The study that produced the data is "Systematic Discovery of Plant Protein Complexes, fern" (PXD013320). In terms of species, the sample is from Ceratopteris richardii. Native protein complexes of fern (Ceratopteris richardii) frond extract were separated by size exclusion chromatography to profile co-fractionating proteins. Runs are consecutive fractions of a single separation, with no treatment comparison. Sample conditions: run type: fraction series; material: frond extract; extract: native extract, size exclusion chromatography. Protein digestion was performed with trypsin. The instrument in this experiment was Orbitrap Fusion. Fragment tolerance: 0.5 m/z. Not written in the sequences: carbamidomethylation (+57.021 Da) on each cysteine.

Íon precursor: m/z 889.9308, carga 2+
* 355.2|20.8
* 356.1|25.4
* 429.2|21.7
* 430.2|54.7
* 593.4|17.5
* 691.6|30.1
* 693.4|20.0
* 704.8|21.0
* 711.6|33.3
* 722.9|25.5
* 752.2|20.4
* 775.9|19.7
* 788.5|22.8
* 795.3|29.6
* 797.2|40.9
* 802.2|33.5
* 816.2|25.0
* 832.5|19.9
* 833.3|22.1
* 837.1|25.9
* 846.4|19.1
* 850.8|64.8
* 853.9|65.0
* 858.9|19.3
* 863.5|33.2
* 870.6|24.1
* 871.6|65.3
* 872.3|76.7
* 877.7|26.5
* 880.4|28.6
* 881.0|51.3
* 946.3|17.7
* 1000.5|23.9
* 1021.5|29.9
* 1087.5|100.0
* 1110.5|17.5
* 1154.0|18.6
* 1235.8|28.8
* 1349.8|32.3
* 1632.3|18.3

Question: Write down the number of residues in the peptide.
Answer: It contains 16 residues.

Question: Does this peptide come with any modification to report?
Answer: No, none.

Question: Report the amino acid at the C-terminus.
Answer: Lysine, symbol K.

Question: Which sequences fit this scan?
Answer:
* NDAEYVSALNLAQENK | very strong, 99%

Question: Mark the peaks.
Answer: 816.2 is y7; 1000.5 is y9; 1087.5 is y10; 1349.8 is y12; 775.9 is y14 2+; 430.2 is b4; 593.4 is b5; 833.3 is b8-NH3 or y15 2+; 881.0 is prec-H2O 2+

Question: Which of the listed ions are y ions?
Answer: y7, y9, y10, y12 and y14.

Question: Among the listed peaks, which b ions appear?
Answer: b4 and b5.

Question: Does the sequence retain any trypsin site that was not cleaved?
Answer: No, none.

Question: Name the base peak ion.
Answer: m/z 1087.5, ion y10, the last 10 residues (SALNLAQENK), charge 1+.